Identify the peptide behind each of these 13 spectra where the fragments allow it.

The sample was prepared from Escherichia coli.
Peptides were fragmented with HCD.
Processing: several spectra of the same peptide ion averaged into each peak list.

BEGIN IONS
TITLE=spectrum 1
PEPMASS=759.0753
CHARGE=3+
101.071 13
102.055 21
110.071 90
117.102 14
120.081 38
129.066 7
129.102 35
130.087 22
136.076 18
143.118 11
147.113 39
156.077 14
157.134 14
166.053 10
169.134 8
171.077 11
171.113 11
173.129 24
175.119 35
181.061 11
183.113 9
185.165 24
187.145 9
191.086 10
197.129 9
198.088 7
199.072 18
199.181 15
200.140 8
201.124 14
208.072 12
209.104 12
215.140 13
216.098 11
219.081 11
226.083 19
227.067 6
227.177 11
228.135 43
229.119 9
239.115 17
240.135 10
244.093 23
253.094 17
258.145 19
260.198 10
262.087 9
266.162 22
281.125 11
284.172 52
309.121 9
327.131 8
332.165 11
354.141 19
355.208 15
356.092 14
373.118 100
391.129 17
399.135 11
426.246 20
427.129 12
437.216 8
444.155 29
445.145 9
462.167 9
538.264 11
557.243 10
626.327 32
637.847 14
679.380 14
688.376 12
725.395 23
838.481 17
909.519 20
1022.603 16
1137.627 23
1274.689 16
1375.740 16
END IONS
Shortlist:
1) ENM[Oxidation]ALVLITHDLALVAEAAHK (firm, 99%)
Fragment assignments:
a1 102.055
immonium H 110.071
y1-18 129.102
y1-17 130.087
internal VA-28 143.118
y1 147.113
internal VA 171.113
internal IT-28 187.145
internal M[Oxidation]A-28 191.086
internal IT-18 197.129
internal LI-28 199.181
internal DL-28 201.124
internal AH 209.104
internal IT 215.140
a2 216.098
internal M[Oxidation]A 219.081
b2-18 226.083
b2-17 227.067
internal LI 227.177
internal DL 229.119
internal TH 239.115
b2 244.093
internal HD 253.094
internal NM[Oxidation] 262.087
y2-18 266.162
y2 284.172
b3-64 327.131
internal M[Oxidation]AL 332.165
internal THD 354.141
y3 355.208
b3-18 373.118
b3 391.129
y4 426.246
internal HDLA 437.216
b4-18 444.155
b4 462.167
y5-17 538.264
b5-18 557.243
y6 626.327
y12(2+) 637.847
y13(2+) 688.376
y7 725.395
y8 838.481
y9 909.519
y10 1022.603
y11 1137.627
y12 1274.689
y13 1375.740

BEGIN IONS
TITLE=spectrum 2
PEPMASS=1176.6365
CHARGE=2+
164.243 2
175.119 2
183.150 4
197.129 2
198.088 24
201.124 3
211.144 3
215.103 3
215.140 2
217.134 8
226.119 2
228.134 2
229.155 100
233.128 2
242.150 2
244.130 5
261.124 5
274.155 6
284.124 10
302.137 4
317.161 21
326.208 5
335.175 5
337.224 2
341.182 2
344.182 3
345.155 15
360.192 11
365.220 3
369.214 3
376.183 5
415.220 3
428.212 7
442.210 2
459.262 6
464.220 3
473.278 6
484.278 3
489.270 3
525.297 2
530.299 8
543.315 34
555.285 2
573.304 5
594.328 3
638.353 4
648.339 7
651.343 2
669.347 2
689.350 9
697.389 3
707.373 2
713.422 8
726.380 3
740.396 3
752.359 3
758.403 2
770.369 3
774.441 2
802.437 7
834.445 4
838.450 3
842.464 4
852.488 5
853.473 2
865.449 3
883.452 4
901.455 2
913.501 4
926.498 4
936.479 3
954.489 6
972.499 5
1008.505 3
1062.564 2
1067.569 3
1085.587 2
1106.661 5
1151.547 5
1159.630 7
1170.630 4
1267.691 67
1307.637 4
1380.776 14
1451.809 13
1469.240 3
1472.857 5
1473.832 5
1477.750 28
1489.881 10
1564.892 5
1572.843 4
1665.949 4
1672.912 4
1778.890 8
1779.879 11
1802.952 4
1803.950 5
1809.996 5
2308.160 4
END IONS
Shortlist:
1) DVSLQGSTLALPGSLAEGLPGEIK (firm, 99%)
Fragment assignments:
b2 215.103
b3-18 284.124
b3 302.137
b4 415.220
y5-18 525.297
y5 543.315
internal PGSLAE 555.285
y7 713.422
b8-18 770.369
y16-17(2+) 774.441
y8 842.464
b9-18 883.452
b9 901.455
y9 913.501
b10-18 954.489
b10 972.499
b11-18 1067.569
b11 1085.587
y12 1170.630
y13 1267.691
y14 1380.776
y15 1451.809
y16 1564.892
y17 1665.949

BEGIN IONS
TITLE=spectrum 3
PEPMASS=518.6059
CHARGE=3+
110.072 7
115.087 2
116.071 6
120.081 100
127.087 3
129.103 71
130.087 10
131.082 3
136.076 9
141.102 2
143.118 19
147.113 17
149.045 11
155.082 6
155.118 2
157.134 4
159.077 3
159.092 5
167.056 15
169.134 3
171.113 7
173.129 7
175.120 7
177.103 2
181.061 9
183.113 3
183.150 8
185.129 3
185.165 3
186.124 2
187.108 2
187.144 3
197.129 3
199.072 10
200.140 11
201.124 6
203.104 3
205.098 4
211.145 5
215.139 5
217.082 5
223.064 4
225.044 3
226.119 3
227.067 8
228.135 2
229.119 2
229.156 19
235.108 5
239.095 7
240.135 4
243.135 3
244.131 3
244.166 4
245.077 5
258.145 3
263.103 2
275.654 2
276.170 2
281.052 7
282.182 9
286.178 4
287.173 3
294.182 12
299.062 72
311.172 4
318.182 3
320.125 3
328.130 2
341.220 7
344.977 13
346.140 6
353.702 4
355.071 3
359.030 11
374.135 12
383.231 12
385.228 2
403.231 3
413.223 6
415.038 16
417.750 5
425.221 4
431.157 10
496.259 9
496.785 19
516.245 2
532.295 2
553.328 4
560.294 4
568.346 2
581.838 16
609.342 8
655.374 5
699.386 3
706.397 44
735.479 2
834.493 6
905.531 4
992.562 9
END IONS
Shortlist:
1) EDFGISAKPIAMFK (firm, 99%)
Fragment assignments:
immonium F 120.081
y1-18 129.103
y1-17 130.087
y1 147.113
a2 217.082
b2-18 227.067
internal GIS-18 240.135
b2 245.077
internal GIS 258.145
y2-18 276.170
internal PIA 282.182
internal SAK 287.173
y2 294.182
internal FGI 318.182
internal DFG 320.125
y6(2+) 353.702
b3-18 374.135
internal PIAM 413.223
y7(2+) 417.750
y3 425.221
b4-18 431.157
y4 496.259
y9(2+) 496.785
y10(2+) 553.328
internal PIAMF 560.294
y11(2+) 581.838
y5 609.342
y12(2+) 655.374
y6 706.397
y7 834.493
y8 905.531
y9 992.562

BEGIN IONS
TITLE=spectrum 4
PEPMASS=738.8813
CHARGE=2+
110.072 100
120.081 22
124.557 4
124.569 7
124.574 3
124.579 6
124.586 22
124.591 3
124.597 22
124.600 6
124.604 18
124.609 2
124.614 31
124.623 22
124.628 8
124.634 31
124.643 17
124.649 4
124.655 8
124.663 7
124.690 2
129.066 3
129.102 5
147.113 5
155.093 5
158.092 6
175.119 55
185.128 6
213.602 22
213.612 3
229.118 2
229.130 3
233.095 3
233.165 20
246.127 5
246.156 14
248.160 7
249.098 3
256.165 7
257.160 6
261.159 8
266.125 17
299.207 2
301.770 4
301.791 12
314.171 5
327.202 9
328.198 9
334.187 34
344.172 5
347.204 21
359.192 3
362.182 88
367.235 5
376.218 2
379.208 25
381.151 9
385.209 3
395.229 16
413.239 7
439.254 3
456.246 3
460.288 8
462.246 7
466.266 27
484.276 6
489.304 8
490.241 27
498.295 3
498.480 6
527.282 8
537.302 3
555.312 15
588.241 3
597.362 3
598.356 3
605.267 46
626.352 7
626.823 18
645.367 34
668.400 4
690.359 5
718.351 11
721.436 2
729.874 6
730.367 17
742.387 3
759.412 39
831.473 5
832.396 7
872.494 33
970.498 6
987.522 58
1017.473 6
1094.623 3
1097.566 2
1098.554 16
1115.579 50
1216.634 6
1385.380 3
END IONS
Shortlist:
1) E[Glu->pyro-Glu]IHQDLNGQLTAR (firm, 99%)
Fragment assignments:
immonium H 110.072
y1-17 158.092
y1 175.119
internal DL 229.118
y2-17 229.130
y2 246.156
internal HQ 266.125
a3 334.187
b3-18 344.172
y3 347.204
b3 362.182
internal IHQ 379.208
internal HQD 381.151
y4 460.288
a4 462.246
b4 490.241
b5-17 588.241
b5 605.267
y11(2+) 626.823
y6 645.367
a6 690.359
b6 718.351
parent-18(2+) 729.874
parent-17(2+) 730.367
y7-17 742.387
y7 759.412
b7 832.396
y8 872.494
y9-17 970.498
y9 987.522
b9 1017.473
y10-18 1097.566
y10-17 1098.554
y10 1115.579

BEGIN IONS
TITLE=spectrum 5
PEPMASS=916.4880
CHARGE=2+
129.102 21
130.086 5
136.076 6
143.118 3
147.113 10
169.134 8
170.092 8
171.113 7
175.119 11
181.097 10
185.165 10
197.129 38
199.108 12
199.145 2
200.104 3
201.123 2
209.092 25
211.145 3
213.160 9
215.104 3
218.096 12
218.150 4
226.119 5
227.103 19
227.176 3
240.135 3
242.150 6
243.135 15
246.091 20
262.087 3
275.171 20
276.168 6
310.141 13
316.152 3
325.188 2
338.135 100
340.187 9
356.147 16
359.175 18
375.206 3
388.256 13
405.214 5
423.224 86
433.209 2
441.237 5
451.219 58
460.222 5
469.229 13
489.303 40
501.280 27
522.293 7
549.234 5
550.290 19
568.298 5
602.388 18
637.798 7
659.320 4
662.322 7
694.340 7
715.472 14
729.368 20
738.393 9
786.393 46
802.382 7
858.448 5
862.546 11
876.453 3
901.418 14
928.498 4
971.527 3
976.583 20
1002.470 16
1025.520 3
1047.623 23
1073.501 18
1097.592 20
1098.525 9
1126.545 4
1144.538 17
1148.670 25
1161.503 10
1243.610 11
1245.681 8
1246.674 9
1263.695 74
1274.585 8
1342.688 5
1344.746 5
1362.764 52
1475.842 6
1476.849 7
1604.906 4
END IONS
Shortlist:
1) EPEIVDTAN[Deamidated]FLITLGAK (firm, 99%)
Fragment assignments:
y1-18 129.102
y1-17 130.086
y1 147.113
a2 199.108
y2-17 201.123
b2-18 209.092
y2 218.150
b2 227.103
internal LGA 242.150
y3 275.171
internal VDT 316.152
b3-18 338.135
internal PEI 340.187
b3 356.147
y4 388.256
a4 441.237
b4-18 451.219
b4 469.229
y5 489.303
b5-18 550.290
b5 568.298
y6 602.388
y7 715.472
y8 862.546
y12-18 1246.674

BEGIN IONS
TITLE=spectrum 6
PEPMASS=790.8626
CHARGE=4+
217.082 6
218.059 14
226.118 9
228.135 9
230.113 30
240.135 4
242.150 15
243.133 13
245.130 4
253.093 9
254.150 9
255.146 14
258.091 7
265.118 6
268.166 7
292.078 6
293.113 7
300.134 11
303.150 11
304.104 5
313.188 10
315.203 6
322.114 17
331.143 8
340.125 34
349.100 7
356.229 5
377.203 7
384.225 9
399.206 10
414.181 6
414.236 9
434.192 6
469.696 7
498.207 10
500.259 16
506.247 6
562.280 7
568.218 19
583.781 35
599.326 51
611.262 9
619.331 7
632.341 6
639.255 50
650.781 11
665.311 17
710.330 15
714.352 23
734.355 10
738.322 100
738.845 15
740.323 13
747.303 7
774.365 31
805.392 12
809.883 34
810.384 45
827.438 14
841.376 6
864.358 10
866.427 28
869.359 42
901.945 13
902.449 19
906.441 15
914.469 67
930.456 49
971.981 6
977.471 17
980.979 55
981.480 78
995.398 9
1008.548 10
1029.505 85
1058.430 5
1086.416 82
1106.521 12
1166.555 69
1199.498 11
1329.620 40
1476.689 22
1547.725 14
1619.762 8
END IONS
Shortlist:
1) DSHPMAVMC[Carbamidomethyl]GITGALAAFYHDSLDVN[Deamidated]NPR (tentative, 60%)
2) DSHPMAVMC[Carbamidomethyl]GITGALAAFYHDSLDVNN[Deamidated]PR (speculative, 30%)
Positional isomers that this scan does not fully resolve.
Fragment assignments under the best match:
internal TGA 230.113
internal GAL 242.150
y2-17 255.146
internal PMA 300.134
internal GALA 313.188
b3-18 322.114
internal C[Carbamidomethyl]GI 331.143
b3 340.125
internal MC[Carbamidomethyl]G 349.100
internal PMAV 399.206
b5 568.218
a6 611.262
b6 639.255
b12(2+) 650.781
a7 710.330
b7 738.322
y14(2+) 810.384
y23(3+) 841.376
b8 869.359
y16(2+) 902.449
y18(2+) 981.480
y19-17(2+) 1029.505
a10 1058.430
b10 1086.416
b11 1199.498
y14 1619.762

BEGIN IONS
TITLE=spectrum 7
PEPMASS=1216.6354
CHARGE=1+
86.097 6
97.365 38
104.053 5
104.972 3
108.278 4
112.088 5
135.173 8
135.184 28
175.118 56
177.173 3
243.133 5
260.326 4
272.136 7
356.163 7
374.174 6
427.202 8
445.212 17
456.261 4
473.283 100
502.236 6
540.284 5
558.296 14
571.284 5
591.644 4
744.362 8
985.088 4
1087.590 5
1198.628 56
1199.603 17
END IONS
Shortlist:
1) EIMALADLANR (firm, 99%)
Fragment assignments:
immonium L/I 86.097
immonium M 104.053
immonium R-17 112.088
y1 175.118
b2 243.133
b3 374.174
b4 445.212
y4 473.283
b5-18 540.284
b5 558.296
y5-17 571.284
b7 744.362
y10 1087.590
parent-18 1198.628
parent-17 1199.603

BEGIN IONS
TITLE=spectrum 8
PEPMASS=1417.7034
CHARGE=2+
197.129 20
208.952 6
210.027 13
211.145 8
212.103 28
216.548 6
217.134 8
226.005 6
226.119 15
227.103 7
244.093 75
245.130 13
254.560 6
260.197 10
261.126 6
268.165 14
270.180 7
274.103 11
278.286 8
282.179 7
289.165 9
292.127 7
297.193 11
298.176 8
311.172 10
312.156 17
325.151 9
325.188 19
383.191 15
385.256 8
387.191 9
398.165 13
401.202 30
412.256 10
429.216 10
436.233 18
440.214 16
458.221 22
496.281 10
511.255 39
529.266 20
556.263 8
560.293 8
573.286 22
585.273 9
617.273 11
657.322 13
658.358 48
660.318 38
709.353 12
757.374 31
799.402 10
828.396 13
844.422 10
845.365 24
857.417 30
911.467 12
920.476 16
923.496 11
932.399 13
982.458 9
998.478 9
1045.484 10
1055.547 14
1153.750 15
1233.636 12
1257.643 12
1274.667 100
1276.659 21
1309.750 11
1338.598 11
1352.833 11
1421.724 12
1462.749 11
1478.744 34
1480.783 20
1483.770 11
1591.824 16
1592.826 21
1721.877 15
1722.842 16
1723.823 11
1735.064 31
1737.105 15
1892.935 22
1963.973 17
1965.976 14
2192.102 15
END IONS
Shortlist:
1) DQ[Deamidated]ITALDLAGDELGFPGSLFLSHFNR (good, 90%)
Fragment assignments:
internal AGD 244.093
y2 289.165
internal TALD 401.202
y3 436.233
y4-17 556.263
y4 573.286
y5 660.318
y7 920.476
y18(2+) 982.458
y11-17 1257.643
y11 1274.667
b13-18 1338.598
y12 1421.724
y13 1478.744
y14 1591.824
y14 M+1 1592.826
y17 1892.935
y18 1963.973
y20 2192.102

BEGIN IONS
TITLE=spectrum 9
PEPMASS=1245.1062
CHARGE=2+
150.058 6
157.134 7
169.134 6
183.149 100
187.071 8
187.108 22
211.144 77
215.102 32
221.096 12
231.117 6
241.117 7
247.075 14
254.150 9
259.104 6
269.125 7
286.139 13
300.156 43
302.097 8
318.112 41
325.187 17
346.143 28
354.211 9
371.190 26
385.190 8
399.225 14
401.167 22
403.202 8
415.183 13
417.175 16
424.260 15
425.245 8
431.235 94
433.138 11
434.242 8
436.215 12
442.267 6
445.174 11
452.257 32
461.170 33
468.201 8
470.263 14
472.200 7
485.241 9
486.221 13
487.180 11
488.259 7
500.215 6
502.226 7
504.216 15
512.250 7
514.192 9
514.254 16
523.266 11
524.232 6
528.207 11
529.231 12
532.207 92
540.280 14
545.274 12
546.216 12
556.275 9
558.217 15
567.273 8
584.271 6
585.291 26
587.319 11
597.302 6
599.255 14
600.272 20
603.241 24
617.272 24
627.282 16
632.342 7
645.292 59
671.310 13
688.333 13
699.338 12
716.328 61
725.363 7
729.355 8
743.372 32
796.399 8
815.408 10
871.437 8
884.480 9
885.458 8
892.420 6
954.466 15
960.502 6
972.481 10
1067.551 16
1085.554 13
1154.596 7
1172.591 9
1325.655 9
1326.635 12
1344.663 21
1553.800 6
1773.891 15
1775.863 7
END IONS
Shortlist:
1) DVMDALAPTGPVYQAGTLSGNPIAM (good, 90%)
Fragment assignments:
y1 150.058
a2 187.108
b2 215.102
y2 221.096
internal GPV 254.150
internal SGN 259.104
internal GNP 269.125
internal DAL 300.156
internal MDA 318.112
internal NPI 325.187
b3 346.143
internal DALA 371.190
internal VMDA 417.175
y4 431.235
internal PTGPV 452.257
b4 461.170
a5 504.216
b5-18 514.192
b5 532.207
y5 545.274
b6-18 627.282
b6 645.292
a7 688.333
b7 716.328
y9-18 885.458
y18 1773.891

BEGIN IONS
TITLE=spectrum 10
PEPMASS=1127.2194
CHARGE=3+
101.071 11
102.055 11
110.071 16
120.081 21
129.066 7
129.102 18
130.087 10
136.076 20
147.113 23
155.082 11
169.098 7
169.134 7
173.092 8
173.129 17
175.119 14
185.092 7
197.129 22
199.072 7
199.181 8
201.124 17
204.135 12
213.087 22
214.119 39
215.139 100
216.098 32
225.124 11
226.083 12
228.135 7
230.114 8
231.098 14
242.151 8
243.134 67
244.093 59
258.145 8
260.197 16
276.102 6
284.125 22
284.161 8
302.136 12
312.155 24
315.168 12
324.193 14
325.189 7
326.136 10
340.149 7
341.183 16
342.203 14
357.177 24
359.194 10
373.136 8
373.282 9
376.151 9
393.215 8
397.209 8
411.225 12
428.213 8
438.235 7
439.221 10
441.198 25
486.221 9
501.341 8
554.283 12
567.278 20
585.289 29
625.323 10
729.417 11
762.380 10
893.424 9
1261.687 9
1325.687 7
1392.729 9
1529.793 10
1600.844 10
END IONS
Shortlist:
1) EIVNEIATEYPDVELAHMYIDNATM[Oxidation]QLIK (fair, 80%)
2) EIVNEIATEYPDVELAHM[Oxidation]YIDNATMQLIK (speculative, 10%)
Positional isomers that this scan does not fully resolve.
Fragment assignments under the best match:
immonium Q 101.071
a1 102.055
immonium H 110.071
y1-18 129.102
y1-17 130.087
immonium Y 136.076
y1 147.113
a2 215.139
b2-18 225.124
b2 243.134
y2 260.197
internal ATE-18 284.125
internal ATE 302.136
internal PDV 312.155
b3-18 324.193
internal AHM 340.149
b3 342.203
internal NEI 357.177
y3 373.282
internal YPD 376.151
internal NEIA 428.213
b4-18 438.235
b4-17 439.221
internal PDVE 441.198
y4 501.341
internal PDVEL 554.283
b5-18 567.278
b5 585.289
internal PDVELA 625.323
y11-64 1261.687
y11 1325.687
y12-64 1392.729
y13-64 1529.793

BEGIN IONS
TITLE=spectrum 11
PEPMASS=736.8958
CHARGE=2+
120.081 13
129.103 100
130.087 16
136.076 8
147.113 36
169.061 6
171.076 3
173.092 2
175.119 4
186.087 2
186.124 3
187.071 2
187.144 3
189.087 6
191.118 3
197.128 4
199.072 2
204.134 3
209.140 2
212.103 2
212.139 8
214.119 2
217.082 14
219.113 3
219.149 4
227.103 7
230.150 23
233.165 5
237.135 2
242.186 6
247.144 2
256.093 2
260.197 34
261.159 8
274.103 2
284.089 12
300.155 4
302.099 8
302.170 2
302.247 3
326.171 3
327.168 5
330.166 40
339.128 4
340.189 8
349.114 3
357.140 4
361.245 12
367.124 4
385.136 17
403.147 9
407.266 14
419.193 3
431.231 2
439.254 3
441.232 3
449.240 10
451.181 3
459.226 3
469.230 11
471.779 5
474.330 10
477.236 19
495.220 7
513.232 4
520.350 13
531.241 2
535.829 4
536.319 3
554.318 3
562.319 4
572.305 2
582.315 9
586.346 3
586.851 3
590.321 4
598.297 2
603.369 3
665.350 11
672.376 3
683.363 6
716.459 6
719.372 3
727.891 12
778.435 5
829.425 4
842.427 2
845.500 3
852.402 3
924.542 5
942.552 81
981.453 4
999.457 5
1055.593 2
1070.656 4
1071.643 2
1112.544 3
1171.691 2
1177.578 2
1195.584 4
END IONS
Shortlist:
1) EGDTKPELELTLK (firm, 99%)
Fragment assignments:
y1-18 129.103
y1-17 130.087
y1 147.113
b2-18 169.061
b2 187.071
internal DT-28 189.087
internal DT-18 199.072
internal TK-18 212.139
internal DT 217.082
internal PE 227.103
internal TK 230.150
y2-18 242.186
y2 260.197
a3 274.103
b3-18 284.089
b3 302.099
internal PEL 340.189
y3 361.245
b4-18 385.136
b4 403.147
internal PELE 469.230
y8(2+) 471.779
y4 474.330
b5-18 513.232
b5 531.241
y9(2+) 535.829
internal PELEL 582.315
y10(2+) 586.346
y10(2+) M+1 586.851
b11-18(2+) 598.297
y5 603.369
y12(2+) 672.376
internal PELELT 683.363
y6 716.459
parent-18(2+) 727.891
y7 845.500
b8-18 852.402
y8-18 924.542
y8 942.552
b9-18 981.453
b9 999.457
y9 1070.656
y9 M+1 1071.643
b10 1112.544
y10 1171.691
b11-18 1195.584

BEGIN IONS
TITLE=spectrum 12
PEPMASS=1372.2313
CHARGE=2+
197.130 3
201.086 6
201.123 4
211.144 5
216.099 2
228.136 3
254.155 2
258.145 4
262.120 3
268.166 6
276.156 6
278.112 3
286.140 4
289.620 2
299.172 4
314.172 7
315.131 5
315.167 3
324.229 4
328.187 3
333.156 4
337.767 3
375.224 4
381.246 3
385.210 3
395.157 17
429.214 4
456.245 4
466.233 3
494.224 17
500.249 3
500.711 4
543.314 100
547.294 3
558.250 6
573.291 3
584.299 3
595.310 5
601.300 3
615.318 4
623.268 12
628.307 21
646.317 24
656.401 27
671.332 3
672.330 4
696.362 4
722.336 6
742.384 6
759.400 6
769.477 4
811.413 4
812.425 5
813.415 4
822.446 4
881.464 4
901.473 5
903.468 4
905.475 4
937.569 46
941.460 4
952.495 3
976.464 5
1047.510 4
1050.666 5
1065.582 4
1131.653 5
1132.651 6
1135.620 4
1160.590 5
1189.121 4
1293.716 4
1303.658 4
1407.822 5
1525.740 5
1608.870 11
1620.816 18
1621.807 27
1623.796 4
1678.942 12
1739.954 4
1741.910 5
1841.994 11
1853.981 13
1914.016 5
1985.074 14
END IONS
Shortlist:
1) EALFNAIAAYASNIEN[Deamidated]LPALLPAVEK (tentative, 55%)
2) EALFNAIAAYASN[Deamidated]IENLPALLPAVEK (tentative, 40%)
Positional isomers that this scan does not fully resolve.
Fragment assignments under the best match:
b2 201.086
internal LP 211.144
internal NI 228.136
y2-18 258.145
internal FN 262.120
internal PAV 268.166
y2 276.156
internal NAI 299.172
b3 314.172
internal SNI 315.167
internal LLP 324.229
internal FNA 333.156
y3 375.224
internal LPAV 381.246
y5 543.314
b5-17 558.250
b6-18 628.307
b6 646.317
y6 656.401
b7-17 742.384
b7 759.400
y7 769.477
b8-18 812.425
b8-17 813.415
b9 901.473
y9 937.569
b10-17 1047.510
y10 1050.666
y13 1407.822
y15 1608.870
y18 1914.016
y19 1985.074

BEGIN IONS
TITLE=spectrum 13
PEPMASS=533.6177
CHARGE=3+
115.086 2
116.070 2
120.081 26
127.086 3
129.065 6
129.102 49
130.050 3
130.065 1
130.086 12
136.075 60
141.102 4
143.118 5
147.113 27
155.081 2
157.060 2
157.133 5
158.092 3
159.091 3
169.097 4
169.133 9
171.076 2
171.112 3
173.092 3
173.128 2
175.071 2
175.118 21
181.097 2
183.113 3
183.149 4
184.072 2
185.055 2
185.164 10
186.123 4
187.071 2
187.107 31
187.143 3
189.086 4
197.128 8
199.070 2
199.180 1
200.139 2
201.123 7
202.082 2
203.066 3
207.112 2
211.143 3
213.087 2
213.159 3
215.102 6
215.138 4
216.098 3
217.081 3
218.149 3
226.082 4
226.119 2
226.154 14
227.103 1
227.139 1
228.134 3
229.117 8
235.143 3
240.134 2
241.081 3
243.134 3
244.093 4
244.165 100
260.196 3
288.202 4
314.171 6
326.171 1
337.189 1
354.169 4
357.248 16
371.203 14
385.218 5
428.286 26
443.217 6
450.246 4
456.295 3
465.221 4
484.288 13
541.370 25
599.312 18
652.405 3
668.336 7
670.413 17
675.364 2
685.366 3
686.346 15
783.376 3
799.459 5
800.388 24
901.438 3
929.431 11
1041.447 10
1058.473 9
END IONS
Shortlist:
1) DVRIN[Deamidated]SNEELALPK (firm, 99%)
Fragment assignments:
y1-18 129.102
y1-17 130.086
y1 147.113
internal N[Deamidated]S-28 175.071
internal LP-28 183.149
internal SN-18 184.072
internal N[Deamidated]S-18 185.055
a2 187.107
internal IN[Deamidated]-28 201.123
internal SN 202.082
internal N[Deamidated]S 203.066
internal LP 211.143
b2 215.102
internal EL-28 215.138
internal NE-28 216.098
internal NE-18 226.082
y2-18 226.154
y2-17 227.139
internal IN[Deamidated] 229.117
internal EL 243.134
internal NE 244.093
y2 244.165
internal ELA 314.171
y3 357.248
b3 371.203
internal RIN[Deamidated] 385.218
y4 428.286
internal EELA 443.217
a4 456.295
b8(2+) 465.221
b4 484.288
y5 541.370
b5 599.312
y6-18 652.405
b6-18 668.336
y6 670.413
b6 686.346
y7 799.459
b7 800.388
a8 901.438
b8 929.431
b9-17 1041.447
b9 1058.473